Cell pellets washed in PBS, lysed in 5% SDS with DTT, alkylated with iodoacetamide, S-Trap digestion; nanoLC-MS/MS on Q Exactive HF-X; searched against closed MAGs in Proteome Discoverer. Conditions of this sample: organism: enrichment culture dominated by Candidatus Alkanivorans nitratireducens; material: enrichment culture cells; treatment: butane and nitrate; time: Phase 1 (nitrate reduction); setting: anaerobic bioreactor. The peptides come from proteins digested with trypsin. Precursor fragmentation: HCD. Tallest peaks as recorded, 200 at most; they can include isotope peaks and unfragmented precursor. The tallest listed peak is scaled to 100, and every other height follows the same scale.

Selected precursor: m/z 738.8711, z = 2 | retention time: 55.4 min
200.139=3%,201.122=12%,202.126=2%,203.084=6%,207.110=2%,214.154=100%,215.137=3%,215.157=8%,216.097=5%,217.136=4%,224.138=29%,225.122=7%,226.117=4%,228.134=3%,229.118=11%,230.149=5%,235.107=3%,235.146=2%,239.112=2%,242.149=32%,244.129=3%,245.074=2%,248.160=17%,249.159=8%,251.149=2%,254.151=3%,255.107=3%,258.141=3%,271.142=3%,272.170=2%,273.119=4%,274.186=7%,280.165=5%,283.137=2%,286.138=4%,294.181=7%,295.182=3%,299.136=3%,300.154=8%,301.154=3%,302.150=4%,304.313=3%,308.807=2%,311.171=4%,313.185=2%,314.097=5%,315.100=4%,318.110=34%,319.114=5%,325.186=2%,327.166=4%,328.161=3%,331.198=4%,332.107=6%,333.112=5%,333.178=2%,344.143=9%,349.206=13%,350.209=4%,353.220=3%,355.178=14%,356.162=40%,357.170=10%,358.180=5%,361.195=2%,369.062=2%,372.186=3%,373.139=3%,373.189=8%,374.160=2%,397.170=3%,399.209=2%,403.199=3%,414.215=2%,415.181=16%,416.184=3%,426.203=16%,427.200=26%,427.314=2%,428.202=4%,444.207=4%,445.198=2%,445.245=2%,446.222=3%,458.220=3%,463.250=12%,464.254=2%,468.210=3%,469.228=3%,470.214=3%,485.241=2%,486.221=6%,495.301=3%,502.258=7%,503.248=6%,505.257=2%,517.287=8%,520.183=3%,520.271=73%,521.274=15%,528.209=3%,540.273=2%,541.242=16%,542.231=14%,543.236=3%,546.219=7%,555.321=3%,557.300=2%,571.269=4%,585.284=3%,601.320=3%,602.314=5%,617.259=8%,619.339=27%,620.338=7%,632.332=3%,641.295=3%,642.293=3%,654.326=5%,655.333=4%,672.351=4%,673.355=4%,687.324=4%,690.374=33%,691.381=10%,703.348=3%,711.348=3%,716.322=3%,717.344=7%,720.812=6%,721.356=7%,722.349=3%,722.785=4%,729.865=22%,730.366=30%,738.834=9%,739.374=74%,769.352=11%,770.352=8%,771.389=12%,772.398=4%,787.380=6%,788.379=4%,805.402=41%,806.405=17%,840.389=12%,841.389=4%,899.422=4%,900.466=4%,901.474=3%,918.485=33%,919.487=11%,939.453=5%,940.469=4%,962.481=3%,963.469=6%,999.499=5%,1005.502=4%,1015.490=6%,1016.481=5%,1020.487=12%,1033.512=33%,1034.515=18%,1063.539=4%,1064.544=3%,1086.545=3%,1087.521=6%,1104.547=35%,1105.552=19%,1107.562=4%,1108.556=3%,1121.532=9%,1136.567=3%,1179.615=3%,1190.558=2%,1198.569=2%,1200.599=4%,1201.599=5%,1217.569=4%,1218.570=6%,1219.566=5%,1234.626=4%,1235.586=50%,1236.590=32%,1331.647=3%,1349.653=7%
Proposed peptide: QIMADLDAVGNTTK [almost certain, 99%]
Formula: C61H105N17O23S
Precursor error: -0.9 ppm
Backbone bonds with an ion: 11 of 13
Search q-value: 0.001
Observed mass: 1475.728 Da
Identified fragments: 201.122 -> internal-DL-28, 202.126 -> internal-DL-28 M+1, 203.084 -> internal-MA, 214.154 -> a2, 215.157 -> a2 M+1, 216.097 -> internal-NT, 224.138 -> b2-18, 225.122 -> b2-17, 228.134 -> internal-AVG, 229.118 -> internal-DL, 230.149 -> y2-18, 242.149 -> b2, 248.160 -> y2, 255.107 -> internal-GNT-18, 273.119 -> internal-GNT, 286.138 -> internal-DAV, 300.154 -> internal-ADL, 301.154 -> internal-ADL M+1, 318.110 -> internal-MAD, 319.114 -> internal-MAD M+1, 331.198 -> y3-18, 344.143 -> internal-DLD, 349.206 -> y3, 350.209 -> y3 M+1, 355.178 -> b3-18, 356.162 -> b3-17, 372.186 -> internal-VGNT, 373.189 -> b3, 415.181 -> internal-ADLD, 416.184 -> internal-ADLD M+1, 427.200 -> b4-17, 428.202 -> b4-17 M+1, 446.222 -> y4-17, 463.250 -> y4, 464.254 -> y4 M+1, 502.258 -> y5-18, 503.248 -> y5-17, 520.271 -> y5, 521.274 -> y5 M+1, 541.242 -> b5-18, 542.231 -> b5-17, 543.236 -> b5-17 M+1, 602.314 -> y6-17, 619.339 -> y6, 620.338 -> y6 M+1, 654.326 -> b6-18, 655.333 -> b6-18 M+1, 673.355 -> y7-17, 690.374 -> y7, 691.381 -> y7 M+1, 729.865 -> prec-18^2+, 730.366 -> prec-18^2+ M+1, 769.352 -> b7-18, 770.352 -> b7-18 M+1, 805.402 -> y8, 806.405 -> y8 M+1, 840.389 -> b8-18, 841.389 -> b8-18 M+1, 900.466 -> y9-18, 901.474 -> y9-18 M+1, 918.485 -> y9, 919.487 -> y9 M+1, 939.453 -> b9-18, 1033.512 -> y10, 1034.515 -> y10 M+1, 1086.545 -> y11-18, 1087.521 -> y11-17, 1104.547 -> y11, 1105.552 -> y11 M+1, 1217.569 -> y12-18, 1218.570 -> y12-17, 1219.566 -> y12-17 M+1, 1235.586 -> y12, 1236.590 -> y12 M+1, 1331.647 -> y13-17